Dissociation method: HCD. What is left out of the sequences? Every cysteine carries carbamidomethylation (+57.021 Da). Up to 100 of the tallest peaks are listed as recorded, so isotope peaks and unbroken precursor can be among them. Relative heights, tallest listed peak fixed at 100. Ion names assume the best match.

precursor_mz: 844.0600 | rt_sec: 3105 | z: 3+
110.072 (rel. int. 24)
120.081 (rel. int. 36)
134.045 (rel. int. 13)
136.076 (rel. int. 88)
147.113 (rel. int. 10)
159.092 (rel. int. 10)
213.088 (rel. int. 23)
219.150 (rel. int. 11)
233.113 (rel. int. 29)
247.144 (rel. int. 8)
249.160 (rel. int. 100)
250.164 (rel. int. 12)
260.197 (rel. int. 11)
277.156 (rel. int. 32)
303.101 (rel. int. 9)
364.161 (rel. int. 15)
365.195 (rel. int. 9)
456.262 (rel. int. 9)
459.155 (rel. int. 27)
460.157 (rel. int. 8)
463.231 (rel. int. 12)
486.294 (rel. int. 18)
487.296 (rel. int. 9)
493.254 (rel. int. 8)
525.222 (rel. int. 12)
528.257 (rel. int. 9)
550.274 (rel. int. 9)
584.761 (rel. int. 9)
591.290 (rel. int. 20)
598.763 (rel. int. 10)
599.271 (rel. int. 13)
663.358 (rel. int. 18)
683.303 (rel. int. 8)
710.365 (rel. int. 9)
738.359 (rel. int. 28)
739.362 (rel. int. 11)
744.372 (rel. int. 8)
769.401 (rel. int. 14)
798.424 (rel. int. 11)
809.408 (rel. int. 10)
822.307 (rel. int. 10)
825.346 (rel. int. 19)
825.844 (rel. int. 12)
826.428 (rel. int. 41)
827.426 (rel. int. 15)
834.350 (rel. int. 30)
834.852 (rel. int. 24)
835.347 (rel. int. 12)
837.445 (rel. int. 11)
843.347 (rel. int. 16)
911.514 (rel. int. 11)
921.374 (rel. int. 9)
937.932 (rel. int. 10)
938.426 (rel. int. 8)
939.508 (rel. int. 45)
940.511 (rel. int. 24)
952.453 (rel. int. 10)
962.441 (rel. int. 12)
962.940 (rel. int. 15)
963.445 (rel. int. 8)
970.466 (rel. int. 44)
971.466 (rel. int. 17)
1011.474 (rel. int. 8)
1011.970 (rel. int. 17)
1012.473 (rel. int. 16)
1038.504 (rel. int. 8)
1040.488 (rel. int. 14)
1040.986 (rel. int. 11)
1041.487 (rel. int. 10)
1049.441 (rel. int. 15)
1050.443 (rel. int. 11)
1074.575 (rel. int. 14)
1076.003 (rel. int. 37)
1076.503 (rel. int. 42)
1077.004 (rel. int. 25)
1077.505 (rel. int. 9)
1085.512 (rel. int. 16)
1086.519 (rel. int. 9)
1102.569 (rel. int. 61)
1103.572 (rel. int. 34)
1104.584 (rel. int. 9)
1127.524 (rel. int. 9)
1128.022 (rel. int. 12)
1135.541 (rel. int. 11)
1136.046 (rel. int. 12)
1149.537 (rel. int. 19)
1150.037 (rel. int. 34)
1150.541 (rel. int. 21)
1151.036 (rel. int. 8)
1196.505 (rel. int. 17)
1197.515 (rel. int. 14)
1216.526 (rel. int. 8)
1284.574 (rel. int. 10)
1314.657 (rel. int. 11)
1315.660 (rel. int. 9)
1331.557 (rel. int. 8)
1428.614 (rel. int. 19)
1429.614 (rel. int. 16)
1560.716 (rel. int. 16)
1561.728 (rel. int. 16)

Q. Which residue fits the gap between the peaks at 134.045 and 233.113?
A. The gap is 99.068, which matches valine (V), residue mass 99.068.

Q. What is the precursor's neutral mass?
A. Multiplying (m/z − 1.00728) by 3 gives a neutral mass of 2529.158 Da.

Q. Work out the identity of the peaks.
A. 134.045 y(1); 233.113 y(2); 744.372 y(7); 970.466 y(9); 1216.526 y(11); 1331.557 y(12); 1428.614 y(13); 1127.524 y(21)++; 277.156 b(2); 769.401 b(7); 826.428 b(8); 939.508 b(9); 1102.569 b(10); 1314.657 b(12); 1560.716 b(14); 962.441 b(17)++; 1011.970 b(18)++; 1040.488 b(19)++; 1076.003 b(20)++; 1149.537 b(21)++; 952.453 y(9)-H2O; 809.408 b(8)-NH3; 249.160 a(2); 798.424 a(8); 911.514 a(9); 1074.575 a(10); 213.088 internal PD; 219.150 internal FV-CO; 247.144 internal FV; 364.161 internal PEH; 365.195 internal LGHG; 459.155 internal PDMD; 463.231 internal PEHV; 591.290 internal PEHVGA; 110.072 H immonium; 120.081 F immonium; 136.076 Y immonium; 250.164 a(2) M+1; 460.157 internal PDMD M+1; 827.426 b(8) M+1; 940.511 b(9) M+1; 962.940 b(17)++ M+1; 963.445 b(17)++ M+2; 971.466 y(9) M+1; 1012.473 b(18)++ M+1; 1040.986 b(19)++ M+1; 1041.487 b(19)++ M+2; 1076.503 b(20)++ M+1; 1077.004 b(20)++ M+2; 1077.505 b(20)++ M+3; 1103.572 b(10) M+1; 1104.584 b(10) M+2; 1128.022 y(21)++ M+1; 1150.037 b(21)++ M+1; 1150.541 b(21)++ M+2; 1151.036 b(21)++ M+3; 1315.660 b(12) M+1; 1429.614 y(13) M+1; 1561.728 b(14) M+1

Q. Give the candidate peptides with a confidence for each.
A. YIANLGHGLYPDMDPEHVGAFVD [very strong]

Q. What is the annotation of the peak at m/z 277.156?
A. m/z 277.156 is b(2): the first 2 residues (YI), charge 1+.

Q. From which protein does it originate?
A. Uroporphyrinogen decarboxylase (UROD, P06132), residues 333 to 355.